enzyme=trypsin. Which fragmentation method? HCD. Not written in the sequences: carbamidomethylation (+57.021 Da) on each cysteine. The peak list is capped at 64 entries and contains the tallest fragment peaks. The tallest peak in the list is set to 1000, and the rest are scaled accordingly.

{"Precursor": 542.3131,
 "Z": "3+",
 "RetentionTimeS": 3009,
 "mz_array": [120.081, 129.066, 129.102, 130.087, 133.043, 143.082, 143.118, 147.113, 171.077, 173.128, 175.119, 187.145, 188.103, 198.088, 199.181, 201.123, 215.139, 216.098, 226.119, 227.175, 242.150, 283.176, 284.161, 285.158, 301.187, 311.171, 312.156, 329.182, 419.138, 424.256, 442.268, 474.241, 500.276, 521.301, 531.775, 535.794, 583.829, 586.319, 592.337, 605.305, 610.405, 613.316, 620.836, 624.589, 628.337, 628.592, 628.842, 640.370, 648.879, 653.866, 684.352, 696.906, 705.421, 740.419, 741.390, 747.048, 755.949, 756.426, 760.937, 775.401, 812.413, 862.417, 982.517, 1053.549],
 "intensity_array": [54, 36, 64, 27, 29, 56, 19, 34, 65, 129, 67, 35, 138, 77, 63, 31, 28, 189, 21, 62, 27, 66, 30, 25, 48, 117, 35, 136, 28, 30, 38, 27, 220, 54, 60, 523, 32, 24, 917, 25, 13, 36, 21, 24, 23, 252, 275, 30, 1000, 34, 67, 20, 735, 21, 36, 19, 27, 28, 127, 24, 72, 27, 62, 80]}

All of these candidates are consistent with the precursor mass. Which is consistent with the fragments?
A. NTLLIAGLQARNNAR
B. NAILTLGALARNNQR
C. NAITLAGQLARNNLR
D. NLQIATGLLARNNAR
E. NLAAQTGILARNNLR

Option: A; peptide: NTLLIAGLQARNNAR. Matched b and y ion counts: 11 for A, 3 for B, 3 for C, 3 for D and 2 for E.

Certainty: very strong
Interpreted peaks: 129.066 -> int(AG), 175.119 -> y1, 187.145 -> int(TL-CO), 188.103 -> a2, 198.088 -> b2-H2O, 199.181 -> int(LL-CO), 215.139 -> int(TL), 216.098 -> b2, 227.175 -> int(LL), 242.150 -> int(LQ), 301.187 -> a3, 311.171 -> b3-H2O, 312.156 -> b3-NH3, 329.182 -> b3, 424.256 -> b4-H2O, 442.268 -> b4, 474.241 -> y4, 500.276 -> y9++, 535.794 -> y10++, 583.829 -> y11-NH3++, 592.337 -> y11++, 613.316 -> y5-NH3, 640.370 -> y12-NH3++, 648.879 -> y12++, 684.352 -> y6-NH3, 696.906 -> y13-NH3++, 705.421 -> y13++, 755.949 -> y14++, 812.413 -> y7-NH3, 982.517 -> y9-NH3, 1053.549 -> y10-NH3